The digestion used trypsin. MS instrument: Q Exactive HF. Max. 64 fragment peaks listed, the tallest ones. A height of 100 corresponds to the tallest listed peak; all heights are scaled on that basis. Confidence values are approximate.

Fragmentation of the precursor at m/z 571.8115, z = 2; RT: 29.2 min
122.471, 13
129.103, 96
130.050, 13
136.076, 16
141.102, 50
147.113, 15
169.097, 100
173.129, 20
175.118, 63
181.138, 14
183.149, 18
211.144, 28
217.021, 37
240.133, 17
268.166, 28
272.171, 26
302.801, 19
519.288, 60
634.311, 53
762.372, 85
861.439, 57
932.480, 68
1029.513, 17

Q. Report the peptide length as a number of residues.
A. It has 11 residues.

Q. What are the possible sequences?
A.
1. IPAVQDTTAAR [firm, 99%]

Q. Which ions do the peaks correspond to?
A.
y1	175.118
y5	519.288
y6	634.311
y7	762.372
y8	861.439
y9	932.480
b2	211.144
a2	183.149
int(PA-CO)	141.102
int(PA)	169.097
int(PAV)	268.166

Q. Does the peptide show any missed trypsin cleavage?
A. Zero missed sites.

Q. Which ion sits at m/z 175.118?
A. The peak at m/z 175.118 is assigned to y1, which represents the last residue (R), charge 1+.

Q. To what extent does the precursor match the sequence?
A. Compared with the calculated m/z (571.8118), the error amounts to -0.6 ppm.

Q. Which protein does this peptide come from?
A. FAD binding domain protein (AFUA_3G02770, Q4WFB6, Aspergillus fumigatus), residues 347 to 357.